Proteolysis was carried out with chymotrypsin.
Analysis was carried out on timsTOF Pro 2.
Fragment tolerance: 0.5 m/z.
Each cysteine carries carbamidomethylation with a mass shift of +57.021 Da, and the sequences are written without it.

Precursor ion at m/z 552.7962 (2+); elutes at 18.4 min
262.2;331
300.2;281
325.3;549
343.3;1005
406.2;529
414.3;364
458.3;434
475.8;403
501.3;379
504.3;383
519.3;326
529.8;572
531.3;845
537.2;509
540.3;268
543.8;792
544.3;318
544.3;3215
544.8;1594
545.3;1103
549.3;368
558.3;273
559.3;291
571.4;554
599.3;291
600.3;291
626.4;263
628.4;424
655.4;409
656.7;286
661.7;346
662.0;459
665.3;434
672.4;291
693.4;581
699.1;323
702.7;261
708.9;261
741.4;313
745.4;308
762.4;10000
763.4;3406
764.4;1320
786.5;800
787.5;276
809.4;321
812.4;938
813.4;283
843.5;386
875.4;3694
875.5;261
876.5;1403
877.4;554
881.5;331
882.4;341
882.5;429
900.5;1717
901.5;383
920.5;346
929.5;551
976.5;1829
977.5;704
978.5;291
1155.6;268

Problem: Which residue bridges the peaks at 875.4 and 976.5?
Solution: Observed 101.1, residue mass 101.0, matched to threonine (T).

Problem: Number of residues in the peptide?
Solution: 10 residues.

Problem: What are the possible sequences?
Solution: KTLPKMSGGW (0.99)

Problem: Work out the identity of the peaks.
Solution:
ion	m/z
y7	762.4
y8	875.4
y7 iso1	763.4
y9	976.5
b9	900.5
b3	343.3
b7	786.5
precursor-H2O^2	543.8
y9 iso1	977.5
b3-H2O	325.3
y4	406.2
y5	537.2
y6	665.3
b9-H2O	882.5
b8	843.5
b9 iso1	901.5
y2	262.2
y5-H2O	519.3
y7-NH3	745.4
b7 iso1	787.5